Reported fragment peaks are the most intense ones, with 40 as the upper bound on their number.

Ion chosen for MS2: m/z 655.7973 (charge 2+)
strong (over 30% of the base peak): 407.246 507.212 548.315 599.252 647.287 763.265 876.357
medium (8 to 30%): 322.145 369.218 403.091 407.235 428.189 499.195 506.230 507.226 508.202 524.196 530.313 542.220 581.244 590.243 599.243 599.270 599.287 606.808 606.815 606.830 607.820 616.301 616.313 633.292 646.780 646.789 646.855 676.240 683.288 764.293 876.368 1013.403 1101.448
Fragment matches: 763.265: y5 | 647.287: p-NH3++ | 599.252: y9++ | 507.212: y7++ | 876.357: y6 | 548.315: b5 | 646.789: p-H2O++ | 676.240: y4 | 542.220: y8-NH3++ | 590.243: y9-H2O++ | 530.313: b5-H2O | 606.808: p-H3PO4++ | 1013.403: y7
Candidate peptides:
1) LPSHLSEY[+79.9663]ER	high
PTMs: phosphorylation on Y8 | Formula: C54H84N15O21P | Precursor error: +7.4 ppm | Share of listed intensity explained: 52% | Bond coverage: 5 of 9 | Organism: Homo sapiens | Precursor neutral mass: 1309.580 Da | Order not shown by the fragments: P2-S3, E7-R10

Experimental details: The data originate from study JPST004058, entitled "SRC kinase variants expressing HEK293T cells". The biological source of the sample is Homo sapiens. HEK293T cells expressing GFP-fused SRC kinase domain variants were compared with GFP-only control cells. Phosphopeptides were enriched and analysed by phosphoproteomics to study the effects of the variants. Experimental condition: strain: HEK293T; material: cell lysate; extract: TiO2 phosphopeptide enrichment. Cleavage enzyme: trypsin.